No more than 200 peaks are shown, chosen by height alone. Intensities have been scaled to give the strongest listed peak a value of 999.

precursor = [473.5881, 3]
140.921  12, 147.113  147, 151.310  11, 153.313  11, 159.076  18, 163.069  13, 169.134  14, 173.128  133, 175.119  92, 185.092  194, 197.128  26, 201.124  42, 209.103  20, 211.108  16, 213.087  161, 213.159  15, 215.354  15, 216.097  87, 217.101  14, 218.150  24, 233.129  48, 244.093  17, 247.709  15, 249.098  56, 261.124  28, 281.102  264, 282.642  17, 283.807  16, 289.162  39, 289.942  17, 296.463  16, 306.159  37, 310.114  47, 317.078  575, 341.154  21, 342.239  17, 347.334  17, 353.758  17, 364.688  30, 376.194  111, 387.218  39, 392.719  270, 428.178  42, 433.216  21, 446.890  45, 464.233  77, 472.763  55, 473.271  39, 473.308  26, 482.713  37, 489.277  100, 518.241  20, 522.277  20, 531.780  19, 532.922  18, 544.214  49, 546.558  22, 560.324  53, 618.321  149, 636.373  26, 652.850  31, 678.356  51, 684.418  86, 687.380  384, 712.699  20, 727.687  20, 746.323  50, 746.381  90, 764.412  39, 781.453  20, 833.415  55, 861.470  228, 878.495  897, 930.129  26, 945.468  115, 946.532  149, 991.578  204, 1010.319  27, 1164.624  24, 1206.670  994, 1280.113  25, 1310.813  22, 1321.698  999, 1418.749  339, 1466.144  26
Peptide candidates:
  PDSQIPPQRPQR: almost certain, 99%
Formula: C60H99N21O19 | Calculated monoisotopic mass: 1417.7426 Da | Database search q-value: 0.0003 | Protein match: Ras GTPase-activating protein-binding protein 1 (G3bp1, P97855) | Location: 286-297 | Species: Mus musculus | Residues whose order the peaks leave open: P6-Q11
Assignments: 175.119 is y1; 878.495 is y7; 991.578 is y8; 560.324 is y9++; 1206.670 is y10; 1321.698 is y11; 213.087 is b2; 428.178 is b4; 764.412 is y6-NH3; 861.470 is y7-NH3; 185.092 is a2; 1418.749 is prec; 216.097 is int(SQ); 217.101 is int(SQ) 13C

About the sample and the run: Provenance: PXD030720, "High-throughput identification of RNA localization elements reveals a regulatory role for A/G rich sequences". The origin of the sample is Mus musculus. Recorded for this sample: material: RNA pull-down eluate from differentiated neuronal cell lysate; extract: desthiobiotinylated RNA affinity purification. The peptides result from digestion with trypsin. Instrument used: Q Exactive HF. Fragments with a clear isotope pattern were recalculated as singly charged ions.